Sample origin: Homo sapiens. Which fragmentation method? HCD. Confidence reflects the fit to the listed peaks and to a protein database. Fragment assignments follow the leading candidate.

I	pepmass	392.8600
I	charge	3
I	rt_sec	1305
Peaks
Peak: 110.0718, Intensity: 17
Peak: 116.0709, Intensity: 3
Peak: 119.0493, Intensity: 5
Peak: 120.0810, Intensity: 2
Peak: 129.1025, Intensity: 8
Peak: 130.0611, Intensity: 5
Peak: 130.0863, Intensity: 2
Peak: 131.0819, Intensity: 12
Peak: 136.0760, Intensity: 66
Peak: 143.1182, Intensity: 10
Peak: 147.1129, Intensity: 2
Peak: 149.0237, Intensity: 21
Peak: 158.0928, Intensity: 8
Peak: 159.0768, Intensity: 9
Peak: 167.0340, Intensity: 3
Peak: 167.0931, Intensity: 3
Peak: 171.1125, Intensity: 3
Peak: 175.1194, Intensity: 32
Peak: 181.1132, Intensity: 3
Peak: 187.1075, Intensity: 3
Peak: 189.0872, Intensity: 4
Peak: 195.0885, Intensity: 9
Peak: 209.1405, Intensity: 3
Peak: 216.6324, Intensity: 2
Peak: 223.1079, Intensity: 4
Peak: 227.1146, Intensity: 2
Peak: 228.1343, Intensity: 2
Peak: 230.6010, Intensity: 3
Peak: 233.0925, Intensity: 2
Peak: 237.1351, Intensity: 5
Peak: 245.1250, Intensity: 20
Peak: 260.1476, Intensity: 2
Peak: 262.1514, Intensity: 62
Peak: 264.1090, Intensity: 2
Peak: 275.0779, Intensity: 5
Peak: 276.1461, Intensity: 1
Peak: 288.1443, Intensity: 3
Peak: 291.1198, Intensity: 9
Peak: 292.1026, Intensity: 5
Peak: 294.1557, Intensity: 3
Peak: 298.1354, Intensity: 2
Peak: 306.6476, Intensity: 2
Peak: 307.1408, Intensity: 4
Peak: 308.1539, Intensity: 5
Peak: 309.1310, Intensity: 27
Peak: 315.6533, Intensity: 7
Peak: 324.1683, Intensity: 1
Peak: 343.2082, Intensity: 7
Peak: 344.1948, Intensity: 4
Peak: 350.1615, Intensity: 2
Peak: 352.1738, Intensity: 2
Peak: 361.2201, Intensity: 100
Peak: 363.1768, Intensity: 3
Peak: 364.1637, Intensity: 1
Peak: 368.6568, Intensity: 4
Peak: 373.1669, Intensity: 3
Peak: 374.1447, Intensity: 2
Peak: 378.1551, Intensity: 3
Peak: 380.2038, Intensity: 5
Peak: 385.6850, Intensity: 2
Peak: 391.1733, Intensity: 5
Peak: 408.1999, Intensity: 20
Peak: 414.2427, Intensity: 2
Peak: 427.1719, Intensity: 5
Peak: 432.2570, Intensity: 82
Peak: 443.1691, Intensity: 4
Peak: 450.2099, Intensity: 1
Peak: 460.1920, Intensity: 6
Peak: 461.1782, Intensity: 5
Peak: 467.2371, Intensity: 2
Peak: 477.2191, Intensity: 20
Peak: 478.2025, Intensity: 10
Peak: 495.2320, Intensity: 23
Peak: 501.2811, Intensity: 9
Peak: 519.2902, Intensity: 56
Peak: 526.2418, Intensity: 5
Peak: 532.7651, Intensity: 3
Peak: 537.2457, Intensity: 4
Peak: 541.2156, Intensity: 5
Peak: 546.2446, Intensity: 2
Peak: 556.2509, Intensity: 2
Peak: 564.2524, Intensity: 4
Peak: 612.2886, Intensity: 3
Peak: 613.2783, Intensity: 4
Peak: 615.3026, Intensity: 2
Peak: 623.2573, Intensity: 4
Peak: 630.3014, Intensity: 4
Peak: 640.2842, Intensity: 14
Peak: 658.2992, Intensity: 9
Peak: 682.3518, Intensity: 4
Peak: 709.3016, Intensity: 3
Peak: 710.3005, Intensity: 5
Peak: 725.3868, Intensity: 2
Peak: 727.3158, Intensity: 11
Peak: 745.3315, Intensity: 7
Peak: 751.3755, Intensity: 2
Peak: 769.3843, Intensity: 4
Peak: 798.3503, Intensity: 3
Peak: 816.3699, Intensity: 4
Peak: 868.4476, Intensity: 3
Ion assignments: 175.1194 [y1], 262.1514 [y2], 361.2201 [y3], 181.1132 [y3 2+], 432.2570 [y4], 216.6324 [y4 2+], 519.2902 [y5], 260.1476 [y5 2+], 682.3518 [y6], 769.3843 [y7], 868.4476 [y8], 309.1310 [b3], 408.1999 [b4], 495.2320 [b5], 658.2992 [b6], 745.3315 [b7], 373.1669 [b7 2+], 816.3699 [b8], 158.0928 [y1-NH3], 245.1250 [y2-NH3], 343.2082 [y3-H2O], 344.1948 [y3-NH3], 414.2427 [y4-H2O], 501.2811 [y5-H2O], 751.3755 [y7-H2O], 291.1198 [b3-H2O], 292.1026 [b3-NH3], 391.1733 [b4-NH3], 477.2191 [b5-H2O], 478.2025 [b5-NH3], 640.2842 [b6-H2O], 727.3158 [b7-H2O], 364.1637 [b7-H2O 2+], 798.3503 [b8-H2O], 380.2038 [a4], 467.2371 [a5], 630.3014 [a6], 131.0819 [internal SA-CO], 143.1182 [internal AV-CO], 159.0768 [internal SA], 167.0931 [internal GH-CO], 171.1125 [internal AV], 187.1075 [internal VS], 195.0885 [internal GH], 209.1405 [internal HV-CO], 237.1351 [internal HV], 294.1557 [internal GHV], 324.1683 [internal HVS], 110.0718 [imm H], 136.0760 [imm Y]
Suggested sequence: NGHVSYSAVSR
Confidence: very likely, 90%
Next best: n/a
Modifications: none | Monoisotopic mass: 1175.5683 Da | Error: -8.6 ppm | Matched intensity: 80% | Bonds covered: 8 of 10 | Taxon: Homo sapiens | Observed mass: 1175.558 Da | Order not shown by the fragments: N1-H3